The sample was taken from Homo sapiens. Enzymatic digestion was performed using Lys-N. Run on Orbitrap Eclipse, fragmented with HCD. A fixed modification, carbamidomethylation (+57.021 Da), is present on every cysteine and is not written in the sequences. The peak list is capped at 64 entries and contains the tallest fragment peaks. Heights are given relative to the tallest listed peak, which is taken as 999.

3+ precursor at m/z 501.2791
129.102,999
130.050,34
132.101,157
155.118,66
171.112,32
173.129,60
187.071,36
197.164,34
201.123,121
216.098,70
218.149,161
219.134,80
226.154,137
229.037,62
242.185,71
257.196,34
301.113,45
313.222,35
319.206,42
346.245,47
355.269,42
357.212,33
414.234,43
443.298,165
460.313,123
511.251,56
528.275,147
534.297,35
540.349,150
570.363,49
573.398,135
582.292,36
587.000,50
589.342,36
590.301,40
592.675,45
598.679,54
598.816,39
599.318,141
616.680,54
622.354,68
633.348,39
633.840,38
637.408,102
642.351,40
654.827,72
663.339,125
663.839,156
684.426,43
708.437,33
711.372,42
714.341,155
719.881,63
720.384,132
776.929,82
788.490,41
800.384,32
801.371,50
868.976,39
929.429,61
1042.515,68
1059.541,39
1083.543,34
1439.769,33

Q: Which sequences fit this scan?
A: KVGENADSQIKLSI
Confidence: 0.99

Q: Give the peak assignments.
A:
  132.10 y1
  714.34 b7
  528.28 b5
  599.32 b6
  573.40 y5
  460.31 y4
  201.12 y2-H2O
  219.13 y2
  1042.52 b10
  929.43 b9
  511.25 b5-NH3
  801.37 b8
  301.11 GEN internal
  414.23 b4
  684.43 y6-NH3
  355.27 IKL internal
  788.49 y7
  642.35 b12++
  633.35 b12-H2O++
  633.84 b12-NH3++
  582.29 b6-NH3
  257.20 a3

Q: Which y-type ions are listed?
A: y1, y2, y4, y5 and y7.